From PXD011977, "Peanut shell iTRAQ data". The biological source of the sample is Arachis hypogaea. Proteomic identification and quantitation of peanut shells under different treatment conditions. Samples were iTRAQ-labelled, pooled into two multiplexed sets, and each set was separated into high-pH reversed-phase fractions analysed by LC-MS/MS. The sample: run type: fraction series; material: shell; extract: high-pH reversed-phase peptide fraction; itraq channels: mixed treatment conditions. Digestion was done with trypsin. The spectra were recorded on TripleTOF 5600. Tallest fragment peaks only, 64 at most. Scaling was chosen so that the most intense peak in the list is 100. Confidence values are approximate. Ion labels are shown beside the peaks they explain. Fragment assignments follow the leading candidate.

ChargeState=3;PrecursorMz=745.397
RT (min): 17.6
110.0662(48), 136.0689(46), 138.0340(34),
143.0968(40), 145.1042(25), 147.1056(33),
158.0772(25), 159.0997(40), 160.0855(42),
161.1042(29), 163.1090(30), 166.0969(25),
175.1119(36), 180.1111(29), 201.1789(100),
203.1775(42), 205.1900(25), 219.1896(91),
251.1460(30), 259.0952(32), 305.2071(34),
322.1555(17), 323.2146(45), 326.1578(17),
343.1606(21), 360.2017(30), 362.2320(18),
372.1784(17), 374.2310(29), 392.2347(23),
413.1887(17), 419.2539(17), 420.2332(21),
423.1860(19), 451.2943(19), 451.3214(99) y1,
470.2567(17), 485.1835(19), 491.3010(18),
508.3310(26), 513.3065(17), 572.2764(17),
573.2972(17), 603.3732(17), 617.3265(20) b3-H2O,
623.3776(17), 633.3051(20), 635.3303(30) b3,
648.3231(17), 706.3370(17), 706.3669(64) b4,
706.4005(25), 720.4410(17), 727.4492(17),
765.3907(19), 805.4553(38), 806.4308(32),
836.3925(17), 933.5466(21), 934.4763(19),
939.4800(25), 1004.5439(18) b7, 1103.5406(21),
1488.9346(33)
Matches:
#1 [iTRAQ8plex]-SENAVQANM[Oxidation]ELEFK[iTRAQ8plex] | good
Theoretical neutral mass: 2233.1510 Da
Explained intensity: 12%
Cleavages seen: 4 of 13
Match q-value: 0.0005
Protein: aconitate hydratase (Ahy_A08g039624, A0A445BWT0)
Species: Arachis hypogaea
Precursor neutral mass: 2233.169 Da
Order not fixed by the main ion series: S1-N3, V5-A7, N8-F13